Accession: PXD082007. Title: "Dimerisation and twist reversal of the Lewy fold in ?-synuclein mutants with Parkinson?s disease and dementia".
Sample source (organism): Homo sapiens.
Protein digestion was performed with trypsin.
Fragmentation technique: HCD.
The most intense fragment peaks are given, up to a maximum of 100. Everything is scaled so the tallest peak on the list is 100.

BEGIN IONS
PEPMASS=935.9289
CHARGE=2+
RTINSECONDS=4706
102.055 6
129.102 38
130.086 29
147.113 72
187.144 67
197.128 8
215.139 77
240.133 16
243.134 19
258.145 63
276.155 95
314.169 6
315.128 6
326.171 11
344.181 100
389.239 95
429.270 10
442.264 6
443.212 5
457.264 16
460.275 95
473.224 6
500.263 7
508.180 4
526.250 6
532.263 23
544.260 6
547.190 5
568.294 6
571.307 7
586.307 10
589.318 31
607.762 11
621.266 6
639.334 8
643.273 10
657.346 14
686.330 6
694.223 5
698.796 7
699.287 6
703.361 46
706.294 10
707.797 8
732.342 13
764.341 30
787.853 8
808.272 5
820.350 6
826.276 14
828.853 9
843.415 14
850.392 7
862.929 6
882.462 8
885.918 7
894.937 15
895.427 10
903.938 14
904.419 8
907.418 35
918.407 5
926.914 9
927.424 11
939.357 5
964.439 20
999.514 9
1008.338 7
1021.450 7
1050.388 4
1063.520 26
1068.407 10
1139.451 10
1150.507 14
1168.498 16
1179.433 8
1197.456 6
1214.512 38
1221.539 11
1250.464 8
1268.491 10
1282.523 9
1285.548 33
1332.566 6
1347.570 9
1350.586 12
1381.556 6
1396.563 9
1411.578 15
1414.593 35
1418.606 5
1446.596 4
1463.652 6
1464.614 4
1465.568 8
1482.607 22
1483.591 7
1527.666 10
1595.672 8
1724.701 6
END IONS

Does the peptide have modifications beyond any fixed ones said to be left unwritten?
Yes. Modification list: trioxidation on C7 and oxidation on M10.

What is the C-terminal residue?
Lysine [K].

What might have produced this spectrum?
TLEIEAC(+47.98)RGM(+15.99)NEALEK
Confidence in the match: highly likely
Competing matches: -

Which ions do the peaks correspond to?
102.055 is Imm-E, 129.102 is y1-18, 130.086 is y1-17, 147.113 is y1, 187.144 is a2, 197.128 is b2-18, 215.139 is b2, 243.134 is internal LE, 258.145 is y2-18, 276.155 is y2, 314.169 is internal IEA, 315.128 is internal NEA, 326.171 is b3-18, 344.181 is b3, 389.239 is y3, 429.270 is a4, 442.264 is y4-18, 443.212 is internal EIEA, 457.264 is b4, 460.275 is y4, 500.263 is y9-64^2+, 508.180 is internal EAC(+47.98)R, 532.263 is y9^2+, 568.294 is b5-18, 571.307 is y5-18, 586.307 is b5, 589.318 is y5, 607.762 is y10^2+, 639.334 is b6-18, 643.273 is y11^2+, 657.346 is b6, 686.330 is y6-17, 698.796 is y12-18^2+, 699.287 is y12-17^2+, 703.361 is y6, 706.294 is b12^2+, 707.797 is y12^2+, 732.342 is y13-64^2+, 764.341 is y13^2+, 820.350 is y14-17^2+, 843.415 is y8-64, 850.392 is y7, 907.418 is y8, 926.914 is prec-18^2+, 927.424 is prec-18^2+ isotope, 964.439 is b8, 999.514 is y9-64, 1021.450 is b9, 1063.520 is y9, 1150.507 is y10-64, 1168.498 is b10, 1214.512 is y10, 1285.548 is y11, 1350.586 is y12-64, 1411.578 is b12, 1414.593 is y12, 1464.614 is b13-18, 1482.607 is b13, 1527.666 is y13

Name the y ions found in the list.
y1, y2, y3, y4, y5, y6, y7, y8, y9, y10, y11, y12 and y13.

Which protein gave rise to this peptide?
Neurofilament light polypeptide (NEFL, P07196), residues 316 to 331.